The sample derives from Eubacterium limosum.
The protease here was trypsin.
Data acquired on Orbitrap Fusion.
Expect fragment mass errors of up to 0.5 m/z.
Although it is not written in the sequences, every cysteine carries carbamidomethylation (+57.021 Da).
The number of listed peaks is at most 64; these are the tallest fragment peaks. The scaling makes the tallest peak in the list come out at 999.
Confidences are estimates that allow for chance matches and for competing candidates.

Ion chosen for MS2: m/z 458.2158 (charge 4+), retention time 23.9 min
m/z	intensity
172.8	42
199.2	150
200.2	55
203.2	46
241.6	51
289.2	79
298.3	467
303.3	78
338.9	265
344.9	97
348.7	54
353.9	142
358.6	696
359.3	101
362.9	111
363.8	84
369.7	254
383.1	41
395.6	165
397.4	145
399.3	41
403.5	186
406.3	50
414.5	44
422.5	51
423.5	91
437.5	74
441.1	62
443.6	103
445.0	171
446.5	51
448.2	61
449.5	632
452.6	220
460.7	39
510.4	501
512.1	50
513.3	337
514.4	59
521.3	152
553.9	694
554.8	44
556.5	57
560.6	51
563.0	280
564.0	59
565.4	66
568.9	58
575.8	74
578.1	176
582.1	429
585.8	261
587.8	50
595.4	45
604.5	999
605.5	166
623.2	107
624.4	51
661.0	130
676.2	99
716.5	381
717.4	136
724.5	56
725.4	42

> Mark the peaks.
399.3 y3 +SHR, 513.3 y5 +GG, 676.2 y6 +Y, 338.9 y6^2, 395.6 y7^2 +L, 553.9 y10^2 +SDD, 604.5 y11^2 +T, 403.5 y11^3, 661.0 y12^2 +I, 563.0 y15^3 +DHI, 582.1 y16^3 +G, 199.2 b4^2, 724.5 b7 +IIT, 362.9 b7^2, 406.3 b8^2 +S, 521.3 b10^2 +DD, 578.1 b11^2 +L, 716.5 b14^2 +YGG, 397.4 b4 or b8-H2O^2, 510.4 b5 or y9^2, 514.4 y5 13C

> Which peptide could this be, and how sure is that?
SGDHIITSDDLYGGSHR 0.99

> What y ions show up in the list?
y3, y5, y6, y7, y10, y11, y12, y15 and y16.

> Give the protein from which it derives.
Cystathionine gamma-synthase (B2M23_08265, A0AAC9QTQ4), residues 87 to 103 (not unique: other genes encoding it, 1).